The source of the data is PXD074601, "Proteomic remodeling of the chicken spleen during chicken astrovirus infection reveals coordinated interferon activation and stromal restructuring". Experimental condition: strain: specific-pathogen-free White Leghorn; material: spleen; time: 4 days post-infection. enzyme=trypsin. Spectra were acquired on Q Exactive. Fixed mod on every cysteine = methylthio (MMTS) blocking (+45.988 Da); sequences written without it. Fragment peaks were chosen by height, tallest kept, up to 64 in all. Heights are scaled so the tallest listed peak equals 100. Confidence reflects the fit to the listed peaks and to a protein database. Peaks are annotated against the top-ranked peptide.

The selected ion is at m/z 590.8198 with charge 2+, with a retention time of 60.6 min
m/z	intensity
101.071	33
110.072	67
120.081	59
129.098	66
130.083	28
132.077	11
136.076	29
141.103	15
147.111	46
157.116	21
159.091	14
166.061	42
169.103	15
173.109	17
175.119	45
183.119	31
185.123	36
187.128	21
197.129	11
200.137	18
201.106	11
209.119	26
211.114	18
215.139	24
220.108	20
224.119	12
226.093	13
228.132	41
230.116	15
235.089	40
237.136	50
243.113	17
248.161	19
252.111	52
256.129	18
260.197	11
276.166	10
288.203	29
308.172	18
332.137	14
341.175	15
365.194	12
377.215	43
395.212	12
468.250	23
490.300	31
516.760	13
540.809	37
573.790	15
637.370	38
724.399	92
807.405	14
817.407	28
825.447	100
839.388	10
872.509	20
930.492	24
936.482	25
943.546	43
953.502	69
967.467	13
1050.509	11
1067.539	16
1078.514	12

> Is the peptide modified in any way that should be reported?
No, nothing to report.

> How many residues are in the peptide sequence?
The peptide has 10 residues.

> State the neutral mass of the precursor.
Neutral mass: 1179.625 Da; formula: (m/z − 1.00728) × 2.

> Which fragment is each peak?
175.119 [y1 +R] | 276.166 [y2 +T] | 377.215 [y3 +T] | 490.300 [y4 +I] | 637.370 [y5 +F] | 724.399 [y6 +S] | 825.447 [y7 +T] | 953.502 [y8 +Q] | 1067.539 [y9 +N] | 228.132 [b2 +LN] | 936.482 [y8-NH3] | 468.250 [y8-H2O++] | 1050.509 [y9-NH3] | 200.137 [a2] | 101.071 [imm(Q)] | 120.081 [imm(F)]

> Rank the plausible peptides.
#1 LNQTSFITTR (confidence 99%)

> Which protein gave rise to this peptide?
Cytochrome c oxidase subunit 2 (MT-CO2, P18944), residues 178 to 187 (not unique: other genes encoding it, 1).

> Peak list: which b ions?
b2.

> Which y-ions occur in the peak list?
y1, y2, y3, y4, y5, y6, y7, y8 and y9.

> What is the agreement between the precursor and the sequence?
Error in ppm: +0.2 (calculated m/z 590.8197).